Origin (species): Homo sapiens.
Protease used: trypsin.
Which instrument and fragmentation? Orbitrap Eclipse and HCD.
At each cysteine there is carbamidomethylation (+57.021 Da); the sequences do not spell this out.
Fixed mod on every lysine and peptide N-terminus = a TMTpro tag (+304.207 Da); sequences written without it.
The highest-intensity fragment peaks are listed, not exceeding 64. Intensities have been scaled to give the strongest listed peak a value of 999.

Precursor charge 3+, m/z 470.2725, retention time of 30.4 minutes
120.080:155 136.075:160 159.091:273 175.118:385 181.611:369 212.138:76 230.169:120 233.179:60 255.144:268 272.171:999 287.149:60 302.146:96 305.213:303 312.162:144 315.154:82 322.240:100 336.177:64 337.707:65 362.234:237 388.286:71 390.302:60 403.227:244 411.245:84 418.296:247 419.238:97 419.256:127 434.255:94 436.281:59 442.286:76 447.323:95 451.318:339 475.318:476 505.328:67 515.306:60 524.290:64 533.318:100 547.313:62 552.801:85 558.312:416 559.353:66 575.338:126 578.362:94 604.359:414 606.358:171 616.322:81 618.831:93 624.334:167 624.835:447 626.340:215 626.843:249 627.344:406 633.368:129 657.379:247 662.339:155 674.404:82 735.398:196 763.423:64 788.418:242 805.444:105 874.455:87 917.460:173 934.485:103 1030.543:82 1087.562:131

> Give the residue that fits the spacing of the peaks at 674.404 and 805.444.
Subtraction gives 131.040, which matches the residue mass of methionine (M) (131.040).

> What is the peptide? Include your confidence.
GLEMVFRPR - very high, 99%

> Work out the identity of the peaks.
175.118 [y1+], 272.171 [y2+], 575.338 [y4+], 674.404 [y5+], 337.707 [y5++], 805.444 [y6+], 403.227 [y6++], 934.485 [y7+], 524.290 [y8++], 362.234 [b1+], 475.318 [b2+], 604.359 [b3+], 735.398 [b4+], 255.144 [y2-NH3+], 411.245 [y3-NH3+], 558.312 [y4-NH3+], 657.379 [y5-NH3+], 788.418 [y6-NH3+], 917.460 [y7-NH3+], 1030.543 [y8-NH3+], 447.323 [a2+], 120.080 [imm(F)], 305.213 [whole tag]

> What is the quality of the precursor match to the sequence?
The calculated value is m/z 470.2733, and the resulting error is -1.7 ppm.